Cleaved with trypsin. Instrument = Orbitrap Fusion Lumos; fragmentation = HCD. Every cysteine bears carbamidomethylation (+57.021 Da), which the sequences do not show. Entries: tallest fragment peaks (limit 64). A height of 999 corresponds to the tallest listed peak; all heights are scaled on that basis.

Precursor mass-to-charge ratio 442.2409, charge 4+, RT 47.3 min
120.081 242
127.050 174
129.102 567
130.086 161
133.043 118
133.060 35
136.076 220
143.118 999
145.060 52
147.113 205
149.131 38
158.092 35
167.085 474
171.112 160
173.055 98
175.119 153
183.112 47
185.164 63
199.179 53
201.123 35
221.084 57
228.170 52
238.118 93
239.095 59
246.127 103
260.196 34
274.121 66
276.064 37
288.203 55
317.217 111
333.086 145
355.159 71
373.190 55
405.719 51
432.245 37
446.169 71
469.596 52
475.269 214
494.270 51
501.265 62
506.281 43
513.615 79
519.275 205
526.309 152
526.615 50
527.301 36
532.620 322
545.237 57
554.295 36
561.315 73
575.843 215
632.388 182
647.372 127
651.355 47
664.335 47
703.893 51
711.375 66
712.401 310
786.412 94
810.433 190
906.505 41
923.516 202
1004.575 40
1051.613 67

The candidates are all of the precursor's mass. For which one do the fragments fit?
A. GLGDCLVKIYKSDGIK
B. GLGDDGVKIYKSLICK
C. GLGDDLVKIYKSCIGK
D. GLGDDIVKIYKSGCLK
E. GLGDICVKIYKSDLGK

Candidate A. Counting the matched b and y ions gives 18 for A, 7 for B, 8 for C, 8 for D and 16 for E.

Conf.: confident, 99%
Peak labels: 129.102 = y1-H2O, 130.086 = y1-NH3, 133.043 = imm. C(cam), 136.076 = imm. Y, 143.118 = a2, 145.060 = internal-GD-CO, 147.113 = y1, 171.112 = b2, 173.055 = internal-GD, 228.170 = internal-VK, 246.127 = internal-CL-CO, 260.196 = y2, 274.121 = internal-CL, 276.064 = internal-DC, 317.217 = y3, 333.086 = internal-GDC, 373.190 = internal-CLV, 405.719 = y7++, 432.245 = y4, 446.169 = internal-LGDC, 475.269 = y12+++, 501.265 = y5-H2O, 513.615 = y13+++, 519.275 = y5, 526.309 = y9++, 532.620 = y14+++, 575.843 = y10++, 632.388 = y11++, 647.372 = y6, 703.893 = y12-NH3++, 712.401 = y12++, 810.433 = y7, 923.516 = y8, 1051.613 = y9